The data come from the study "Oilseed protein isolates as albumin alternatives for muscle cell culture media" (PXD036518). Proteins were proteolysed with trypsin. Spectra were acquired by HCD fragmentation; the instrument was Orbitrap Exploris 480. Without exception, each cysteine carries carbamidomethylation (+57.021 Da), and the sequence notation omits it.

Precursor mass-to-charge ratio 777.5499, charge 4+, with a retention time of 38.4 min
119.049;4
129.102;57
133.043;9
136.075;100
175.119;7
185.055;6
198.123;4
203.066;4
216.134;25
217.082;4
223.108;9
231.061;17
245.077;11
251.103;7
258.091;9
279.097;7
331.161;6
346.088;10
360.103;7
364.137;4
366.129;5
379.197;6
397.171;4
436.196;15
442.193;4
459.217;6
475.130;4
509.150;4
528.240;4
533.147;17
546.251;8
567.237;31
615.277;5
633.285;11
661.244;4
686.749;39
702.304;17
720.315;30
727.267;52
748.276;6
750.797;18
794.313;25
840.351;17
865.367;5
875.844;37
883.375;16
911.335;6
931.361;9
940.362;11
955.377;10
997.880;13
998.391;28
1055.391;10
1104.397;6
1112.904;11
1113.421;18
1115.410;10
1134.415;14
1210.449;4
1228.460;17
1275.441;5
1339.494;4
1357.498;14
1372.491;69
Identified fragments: 133.043 imm. C(cam); 136.075 imm. Y; 175.119 y1; 185.055 SD-H2O internal; 198.123 b2-H2O; 203.066 SD internal; 216.134 b2; 217.082 DE-CO internal; 223.108 SY-CO internal; 231.061 DD internal; 245.077 DE internal; 251.103 SY internal; 258.091 PC internal; 279.097 YD internal; 331.161 b3; 346.088 DDD internal; 360.103 DDE internal; 364.137 y5^2+; 366.129 SYD internal; 379.197 YSK internal; 436.196 y3; 442.193 b8^2+; 459.217 b4; 475.130 DDDE internal; 509.150 YDDD internal; 528.240 b5-H2O; 533.147 PCCD internal; 546.251 b5; 567.237 y4; 615.277 b6-H2O; 633.285 b6; 686.749 y10^2+; 702.304 b7-H2O; 720.315 b7; 727.267 y5; 750.797 y11^2+; 794.313 y12^2+; 840.351 y6; 865.367 b8-H2O; 875.844 y13^2+; 883.375 b8; 931.361 y14-H2O^2+; 940.362 y14^2+; 955.377 y7; 997.880 y15^2+; 998.391 y15^2+ isotope; 1055.391 y16^2+; 1104.397 y17-NH3^2+; 1112.904 y17^2+; 1115.410 y8; 1134.415 b19^2+; 1210.449 b11-H2O; 1228.460 b11; 1275.441 y9; 1339.494 b12-H2O; 1357.498 b12; 1372.491 y10
ID: KSDQSSSYDDDEYSKPCCDLCMCTR
Confidence: near certain
Molecular formula: C121H187N35O51S5; Matched intensity: 90%; Bond coverage: 22 of 24; Order not shown by the fragments: K1-S2, C23-T24